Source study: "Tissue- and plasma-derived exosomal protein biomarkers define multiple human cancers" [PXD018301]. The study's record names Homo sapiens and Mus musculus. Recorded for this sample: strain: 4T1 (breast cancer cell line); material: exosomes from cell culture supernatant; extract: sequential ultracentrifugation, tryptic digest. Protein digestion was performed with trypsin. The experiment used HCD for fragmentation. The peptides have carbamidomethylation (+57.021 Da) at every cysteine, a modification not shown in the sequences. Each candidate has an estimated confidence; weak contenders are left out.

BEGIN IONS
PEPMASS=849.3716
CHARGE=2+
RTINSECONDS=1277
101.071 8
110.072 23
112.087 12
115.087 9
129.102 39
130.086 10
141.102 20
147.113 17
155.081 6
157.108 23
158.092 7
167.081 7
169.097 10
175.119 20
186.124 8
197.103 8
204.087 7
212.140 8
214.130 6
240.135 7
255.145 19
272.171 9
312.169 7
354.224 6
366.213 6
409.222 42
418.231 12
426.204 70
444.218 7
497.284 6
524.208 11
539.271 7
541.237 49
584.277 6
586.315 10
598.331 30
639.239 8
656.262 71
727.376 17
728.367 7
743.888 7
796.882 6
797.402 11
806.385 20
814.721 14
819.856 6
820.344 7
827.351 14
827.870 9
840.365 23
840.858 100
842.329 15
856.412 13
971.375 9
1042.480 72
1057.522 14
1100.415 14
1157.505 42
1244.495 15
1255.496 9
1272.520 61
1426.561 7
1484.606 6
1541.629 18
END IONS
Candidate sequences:
  RGPDDDGEEETAPGPR (secure)
Formula: C67H104N22O30
Precursor error: -0.1 ppm
Explained intensity: 67%
Backbone bonds with an ion: 11 of 15
Protein: Protein tweety homolog 3 (Ttyh3, Q6P5F7)
Residues: 417-432
Neutral mass: 1696.729 Da
Stretches of unproven order: P3-D4, G7-E8, A12-G14
Matched peaks: R-NH3 immonium = 112.087, internal-AP-CO = 141.102, internal-GP = 155.081, y1-H2O = 157.108, y1-NH3 = 158.092, internal-AP = 169.097, y1 = 175.119, b2-NH3 = 197.103, b2 = 214.130, y2-NH3 = 255.145, y2 = 272.171, y3-NH3 = 312.169, y4-NH3 = 409.222, b4 = 426.204, y5 = 497.284, b5-NH3 = 524.208, b5 = 541.237, y6 = 598.331, b6-NH3 = 639.239, b6 = 656.262, y7 = 727.376, precursor-H2O 2+ = 840.365, precursor-NH3 2+ = 840.858, b8 = 842.329, y8 = 856.412, b9 = 971.375, y10 = 1042.480, b10 = 1100.415, y11 = 1157.505, y12-NH3 = 1255.496, b14 = 1426.561, y14 = 1484.606, y15 = 1541.629